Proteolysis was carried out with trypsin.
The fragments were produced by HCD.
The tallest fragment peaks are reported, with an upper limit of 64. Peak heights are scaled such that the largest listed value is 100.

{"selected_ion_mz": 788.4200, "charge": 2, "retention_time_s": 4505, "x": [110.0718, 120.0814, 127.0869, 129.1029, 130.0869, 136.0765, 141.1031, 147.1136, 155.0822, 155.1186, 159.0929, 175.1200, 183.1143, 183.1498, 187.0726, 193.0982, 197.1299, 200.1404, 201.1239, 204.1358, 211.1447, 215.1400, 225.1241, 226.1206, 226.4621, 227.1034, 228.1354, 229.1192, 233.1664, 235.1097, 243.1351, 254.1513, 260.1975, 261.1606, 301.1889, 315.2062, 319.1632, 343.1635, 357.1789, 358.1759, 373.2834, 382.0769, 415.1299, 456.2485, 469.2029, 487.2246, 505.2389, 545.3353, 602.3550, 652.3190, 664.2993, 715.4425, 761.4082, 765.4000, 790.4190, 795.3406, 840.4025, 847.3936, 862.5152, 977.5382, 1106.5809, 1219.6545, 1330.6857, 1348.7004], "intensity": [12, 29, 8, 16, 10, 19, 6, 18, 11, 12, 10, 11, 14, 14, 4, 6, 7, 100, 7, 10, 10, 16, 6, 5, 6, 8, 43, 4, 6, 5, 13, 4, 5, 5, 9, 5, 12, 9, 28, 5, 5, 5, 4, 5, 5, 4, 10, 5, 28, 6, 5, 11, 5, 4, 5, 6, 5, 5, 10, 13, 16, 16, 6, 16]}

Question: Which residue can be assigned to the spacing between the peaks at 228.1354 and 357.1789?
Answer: That is a gap of 129.0435, so it matches glutamate (E) (residue mass 129.0426).

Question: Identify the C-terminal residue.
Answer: The residue is lysine (K).

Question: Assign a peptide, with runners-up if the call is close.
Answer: NIELEDFIGGDLIK
Chance of being right: 99%

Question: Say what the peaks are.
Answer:
ion	m/z
imm F	120.0814
y1-H2O+	129.1029
y1-NH3+	130.0869
y1+	147.1136
a2+	200.1404
int DL-CO	201.1239
int IE-CO	215.1400
int IE-H2O	225.1241
b2+	228.1354
int DL	229.1192
int FI-CO	233.1664
int IE	243.1351
y2+	260.1975
int FI	261.1606
int IGGD	343.1635
b3+	357.1789
y3+	373.2834
y5+	545.3353
y6+	602.3550
y7+	715.4425
y8+	862.5152
y9+	977.5382
y10+	1106.5809
y11+	1219.6545
y12-H2O+	1330.6857
y12+	1348.7004

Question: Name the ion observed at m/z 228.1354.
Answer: Peak at m/z 228.1354, assigned b2+: the first 2 residues (NI), charge 1+.

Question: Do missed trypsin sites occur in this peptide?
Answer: Zero.

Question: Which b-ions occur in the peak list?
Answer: b2 and b3.